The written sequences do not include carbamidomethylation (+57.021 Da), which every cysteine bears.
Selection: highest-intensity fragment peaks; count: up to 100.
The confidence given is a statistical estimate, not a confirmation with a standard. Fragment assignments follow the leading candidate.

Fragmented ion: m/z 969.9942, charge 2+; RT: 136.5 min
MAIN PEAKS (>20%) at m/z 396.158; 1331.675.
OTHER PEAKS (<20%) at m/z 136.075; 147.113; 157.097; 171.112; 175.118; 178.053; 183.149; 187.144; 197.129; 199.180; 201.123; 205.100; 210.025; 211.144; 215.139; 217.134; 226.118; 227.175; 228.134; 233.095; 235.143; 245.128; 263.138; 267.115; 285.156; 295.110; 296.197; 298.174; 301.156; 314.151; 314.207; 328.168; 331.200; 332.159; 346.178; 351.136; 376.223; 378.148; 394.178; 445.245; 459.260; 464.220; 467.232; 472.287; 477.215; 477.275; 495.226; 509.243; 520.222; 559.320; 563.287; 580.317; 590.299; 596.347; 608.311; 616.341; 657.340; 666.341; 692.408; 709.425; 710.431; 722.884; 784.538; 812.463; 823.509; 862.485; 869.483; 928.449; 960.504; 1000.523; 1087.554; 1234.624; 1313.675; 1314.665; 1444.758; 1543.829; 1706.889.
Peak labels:
* 136.075 = imm(Y)
* 157.097 = internal VG
* 175.118 = y1+
* 183.149 = internal LP-CO
* 197.129 = internal PV
* 201.123 = internal LS
* 205.100 = a2+
* 211.144 = internal LP
* 217.134 = internal PF-CO
* 233.095 = b2+
* 235.143 = internal YV-CO
* 245.128 = internal PF
* 263.138 = internal YV
* 267.115 = internal MY-CO
* 295.110 = internal MY
* 298.174 = internal SPL
* 314.151 = internal PFS-H2O
* 332.159 = internal PFS
* 376.223 = internal YVL
* 378.148 = b3-H2O+
* 394.178 = internal MYV
* 396.158 = b3+
* 445.245 = internal LPFS
* 467.232 = a4+
* 472.287 = y4+
* 477.215 = b4-H2O+
* 495.226 = b4+
* 520.222 = internal PFSMG
* 559.320 = y5+
* 580.317 = a5+
* 590.299 = b5-H2O+
* 608.311 = b5+
* 616.341 = y6+
* 657.340 = y13-H2O++
* 666.341 = y13++
* 722.884 = y14++
* 812.463 = y8+
* 869.483 = y9+
* 1000.523 = y10+
* 1087.554 = y11+
* 1234.624 = y12+
* 1313.675 = y13-H2O+
* 1331.675 = y13+
* 1444.758 = y14+
* 1543.829 = y15+
* 1706.889 = y16+
Candidate sequences:
  TMYVLPFSMGPVGSPLSR: 99%
Chemical formula: C88H139N21O24S2
Monoisotopic mass: 1937.9743 Da
Explained intensity: 85%
Bond coverage: 13 of 17
Order taken from the database: T1-M2, P11-V12, P15-S17

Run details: Species listed for the study: Homo sapiens and Mus musculus. Digestion enzyme: trypsin. The measurements were made on Q Exactive.